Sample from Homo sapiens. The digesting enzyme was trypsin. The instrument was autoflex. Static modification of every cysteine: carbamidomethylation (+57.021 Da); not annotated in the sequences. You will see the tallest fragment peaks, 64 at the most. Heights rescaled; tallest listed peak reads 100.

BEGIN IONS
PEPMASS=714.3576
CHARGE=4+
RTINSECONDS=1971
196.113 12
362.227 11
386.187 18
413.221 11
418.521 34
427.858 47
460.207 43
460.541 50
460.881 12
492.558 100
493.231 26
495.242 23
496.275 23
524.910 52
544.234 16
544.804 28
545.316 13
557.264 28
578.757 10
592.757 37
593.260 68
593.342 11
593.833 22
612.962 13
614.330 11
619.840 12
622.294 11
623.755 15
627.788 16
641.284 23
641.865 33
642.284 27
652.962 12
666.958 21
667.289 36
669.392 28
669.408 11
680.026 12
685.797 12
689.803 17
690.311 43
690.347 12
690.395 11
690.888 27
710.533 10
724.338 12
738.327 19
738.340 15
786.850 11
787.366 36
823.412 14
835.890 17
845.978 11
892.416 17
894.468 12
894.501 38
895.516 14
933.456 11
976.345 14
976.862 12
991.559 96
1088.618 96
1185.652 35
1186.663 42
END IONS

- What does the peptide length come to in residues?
  The peptide has 26 residues.

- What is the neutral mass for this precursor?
  Computed: 2853.401 Da. Method: (m/z − 1.00728) × 4.

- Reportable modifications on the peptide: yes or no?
  Yes, this peptide has phosphorylation on S8.

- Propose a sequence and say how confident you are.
  - VISHDRDS[+79.9663]PPPPPPPPPPPQPQPSLK - probable
- VIS[+79.9663]HDRDSPPPPPPPPPPPQPQPSLK - outside chance
The site of the modification is ambiguous.

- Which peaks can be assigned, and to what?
  669.392,y6
894.501,y8
991.559,y9
496.275,y9 2+
1088.618,y10
544.804,y10 2+
1185.652,y11
593.342,y11 2+
641.865,y12 2+
690.395,y13 2+
823.412,b7
544.234,b9 2+
592.757,b10 2+
641.284,b11 2+
427.858,b11 3+
689.803,b12 2+
460.207,b12 3+
738.340,b13 2+
492.558,b13 3+
786.850,b14 2+
524.910,b14 3+
557.264,b15 3+
892.416,b8-H3PO4
495.242,b9-H3PO4 2+
614.330,int PPPPPQ
460.541,b12 3+ M+1
1186.663,y11 M+1

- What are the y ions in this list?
  y6, y8, y9, y10, y11, y12 and y13.